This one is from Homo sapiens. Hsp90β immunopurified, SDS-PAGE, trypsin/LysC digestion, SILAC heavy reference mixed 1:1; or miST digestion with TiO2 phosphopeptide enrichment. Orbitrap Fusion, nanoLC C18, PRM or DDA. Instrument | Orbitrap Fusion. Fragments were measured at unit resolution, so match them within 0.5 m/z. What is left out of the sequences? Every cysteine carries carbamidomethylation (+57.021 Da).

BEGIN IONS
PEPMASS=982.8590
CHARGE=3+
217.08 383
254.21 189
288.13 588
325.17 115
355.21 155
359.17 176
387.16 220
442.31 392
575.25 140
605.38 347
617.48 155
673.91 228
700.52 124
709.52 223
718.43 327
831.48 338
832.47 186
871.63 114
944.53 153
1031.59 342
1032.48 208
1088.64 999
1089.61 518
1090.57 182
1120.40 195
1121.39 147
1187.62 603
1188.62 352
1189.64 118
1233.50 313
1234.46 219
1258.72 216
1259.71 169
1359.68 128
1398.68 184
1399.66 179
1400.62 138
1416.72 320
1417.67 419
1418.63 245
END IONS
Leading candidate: SEAVGMSNQTDLLALGTAVGSILLYSTVK[+8.0142]
Estimated confidence: 99%
Chemical formula: C122[13C]6H216N30[15N]2O44S; Calculated monoisotopic mass: 2945.5511 Da; Mass error: +1.4 ppm; Backbone bonds with an ion: 21 of 28; From protein: WD repeat-containing protein 43 (WDR43, Q15061); Residues: 85-113; Precursor neutral mass: 2945.555 Da
Assignments: {"y10": 1088.64, "y11": 1187.62, "b3": 288.13, "y10 M+1": 1089.61, "b14": 1417.67, "y4": 442.31, "b2": 217.08, "y11 M+1": 1188.62, "y5": 605.38, "y9": 1031.59, "y7": 831.48, "y6": 718.43, "y14": 1416.72, "b12": 1233.50, "b14 M+1": 1418.63, "b13 2+": 673.91, "b14 2+": 709.52, "b4": 387.16, "b12 M+1": 1234.46, "y12": 1258.72, "y9 M+1": 1032.48, "b11": 1120.40, "y2": 254.21, "y7 M+1": 832.47, "a4": 359.17, "y12 M+1": 1259.71, "b12 2+": 617.48, "y3": 355.21, "y8": 944.53, "b11 M+1": 1121.39, "b6": 575.25, "y13": 1359.68, "b18-H2O 2+": 871.63}